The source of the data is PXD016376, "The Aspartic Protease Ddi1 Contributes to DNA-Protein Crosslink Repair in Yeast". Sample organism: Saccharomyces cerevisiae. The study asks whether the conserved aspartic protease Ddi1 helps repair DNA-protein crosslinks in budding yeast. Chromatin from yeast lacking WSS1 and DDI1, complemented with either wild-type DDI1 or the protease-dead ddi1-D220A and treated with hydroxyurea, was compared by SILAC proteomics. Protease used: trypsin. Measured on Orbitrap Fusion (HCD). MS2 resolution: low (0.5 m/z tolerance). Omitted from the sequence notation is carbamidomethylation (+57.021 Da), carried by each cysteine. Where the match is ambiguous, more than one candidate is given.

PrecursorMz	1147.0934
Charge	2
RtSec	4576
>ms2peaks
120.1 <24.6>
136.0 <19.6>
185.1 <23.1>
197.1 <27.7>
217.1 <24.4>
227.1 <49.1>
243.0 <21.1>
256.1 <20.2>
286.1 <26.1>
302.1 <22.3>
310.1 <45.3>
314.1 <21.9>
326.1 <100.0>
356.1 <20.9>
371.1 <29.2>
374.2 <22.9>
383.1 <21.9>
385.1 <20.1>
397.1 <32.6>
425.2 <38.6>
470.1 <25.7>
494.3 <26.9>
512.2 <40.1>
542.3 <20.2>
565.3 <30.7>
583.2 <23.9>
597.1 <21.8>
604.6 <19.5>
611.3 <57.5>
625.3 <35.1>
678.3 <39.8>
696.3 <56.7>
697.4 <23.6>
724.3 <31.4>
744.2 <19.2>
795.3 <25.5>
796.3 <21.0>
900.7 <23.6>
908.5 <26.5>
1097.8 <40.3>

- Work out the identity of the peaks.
  - imm(F), 120.1
- imm(Y), 136.0
- b2, 197.1
- y2, 310.1
- b3, 326.1
- b4, 425.2
- y4, 494.3
- y5, 565.3
- a6, 583.2
- b6, 611.3
- a7, 696.3
- b7, 724.3
- b8, 795.3
- b9, 908.5
- y20²⁺, 1097.8

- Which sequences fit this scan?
  VPEVGEIAINDAFMLEAAIYK, 99%

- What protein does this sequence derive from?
  Farnesyl pyrophosphate synthase (ERG20, P08524), residues 118 to 138.

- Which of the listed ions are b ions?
  b2, b3, b4, b6, b7, b8 and b9.

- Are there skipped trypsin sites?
  Missed sites: 0.